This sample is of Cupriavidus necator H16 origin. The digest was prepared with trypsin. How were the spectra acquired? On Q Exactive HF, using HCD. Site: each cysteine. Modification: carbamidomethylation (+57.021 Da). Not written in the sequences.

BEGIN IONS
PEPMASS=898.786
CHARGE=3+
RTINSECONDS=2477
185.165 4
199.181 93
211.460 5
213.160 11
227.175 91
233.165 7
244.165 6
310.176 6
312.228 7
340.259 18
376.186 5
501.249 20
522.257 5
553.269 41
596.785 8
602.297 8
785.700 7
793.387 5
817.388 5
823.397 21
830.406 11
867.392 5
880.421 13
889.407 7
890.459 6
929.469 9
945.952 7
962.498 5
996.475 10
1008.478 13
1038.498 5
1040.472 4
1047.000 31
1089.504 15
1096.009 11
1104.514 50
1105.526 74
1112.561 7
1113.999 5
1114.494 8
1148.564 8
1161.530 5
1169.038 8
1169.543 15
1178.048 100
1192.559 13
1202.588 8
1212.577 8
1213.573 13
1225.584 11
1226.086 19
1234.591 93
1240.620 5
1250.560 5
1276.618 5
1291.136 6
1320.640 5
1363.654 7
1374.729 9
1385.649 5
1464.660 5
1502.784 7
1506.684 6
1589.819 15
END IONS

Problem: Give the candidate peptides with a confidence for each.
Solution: LIIFDTTLRDGEQSPGASMTREEK (near certain)

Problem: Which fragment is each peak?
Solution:
m/z 199.181: a2+
m/z 227.175: b2+
m/z 340.259: b3+
m/z 376.186: internal IFD
m/z 553.269: y10++
m/z 596.785: y11++
m/z 785.700: y21+++
m/z 793.387: y6+
m/z 823.397: y22+++
m/z 880.421: y7+
m/z 889.407: y16++
m/z 945.952: y17++
m/z 996.475: y18++
m/z 1008.478: y9+
m/z 1047.000: y19++
m/z 1096.009: y20-NH3++
m/z 1104.514: y20++
m/z 1105.526: y10+
m/z 1169.038: y21-H2O++
m/z 1169.543: y21-NH3++
m/z 1178.048: y21++
m/z 1192.559: y11+
m/z 1225.584: y22-H2O++
m/z 1226.086: y22-NH3++
m/z 1234.591: y22++
m/z 1291.136: y23++
m/z 1374.729: b12+
m/z 1502.784: b13+
m/z 1506.684: y14+
m/z 1589.819: b14+